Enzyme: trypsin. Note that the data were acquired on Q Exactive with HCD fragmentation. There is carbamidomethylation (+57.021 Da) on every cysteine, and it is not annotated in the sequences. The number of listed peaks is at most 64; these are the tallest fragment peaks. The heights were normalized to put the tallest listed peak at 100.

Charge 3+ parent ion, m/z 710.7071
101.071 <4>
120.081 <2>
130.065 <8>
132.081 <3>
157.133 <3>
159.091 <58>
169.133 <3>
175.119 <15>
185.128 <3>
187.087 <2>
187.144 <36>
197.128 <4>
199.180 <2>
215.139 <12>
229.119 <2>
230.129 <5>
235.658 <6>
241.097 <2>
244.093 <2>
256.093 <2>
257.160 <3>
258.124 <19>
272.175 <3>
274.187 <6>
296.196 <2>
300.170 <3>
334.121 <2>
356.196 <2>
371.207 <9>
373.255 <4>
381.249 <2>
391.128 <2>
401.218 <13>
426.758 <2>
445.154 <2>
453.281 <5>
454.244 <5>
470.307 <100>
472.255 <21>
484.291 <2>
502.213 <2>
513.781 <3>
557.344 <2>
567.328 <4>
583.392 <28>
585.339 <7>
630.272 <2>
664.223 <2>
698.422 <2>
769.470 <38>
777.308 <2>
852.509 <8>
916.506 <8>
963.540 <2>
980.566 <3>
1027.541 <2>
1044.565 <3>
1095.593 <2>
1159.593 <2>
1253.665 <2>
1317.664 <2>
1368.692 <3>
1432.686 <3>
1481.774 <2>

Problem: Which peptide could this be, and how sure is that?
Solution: TLWAILDGTDQM[+15.9949]WLPVVR (99%)

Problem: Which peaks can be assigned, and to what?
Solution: 101.071 = Imm-Q | 157.133 = internal AI-CO | 159.091 = Imm-W | 175.119 = y1 | 185.128 = internal AI | 187.144 = a2 | 197.128 = b2-H2O | 215.139 = b2 | 229.119 = internal LD | 230.129 = internal WA-CO | 235.658 = y4²⁺ | 244.093 = internal DQ | 257.160 = y2-NH3 | 258.124 = internal WA | 272.175 = internal LW-CO | 274.187 = y2 | 296.196 = internal PVV | 300.170 = internal LW | 334.121 = internal M[+15.9949]W | 371.207 = internal LWA | 373.255 = y3 | 391.128 = internal DQM[+15.9949] | 401.218 = b3 | 453.281 = y4-NH3 | 454.244 = b4-H2O | 470.307 = y4 | 472.255 = b4 | 484.291 = internal LWAI | 557.344 = a5 | 567.328 = b5-H2O | 583.392 = y5 | 585.339 = b5 | 698.422 = b6 | 769.470 = y6 | 852.509 = y7-CH4SO | 916.506 = y7 | 980.566 = y8-CH4SO | 1027.541 = y8-NH3 | 1044.565 = y8 | 1095.593 = y9-CH4SO | 1159.593 = y9 | 1253.665 = y11-CH4SO | 1317.664 = y11 | 1368.692 = y12-CH4SO | 1432.686 = y12 | 1481.774 = y13-CH4SO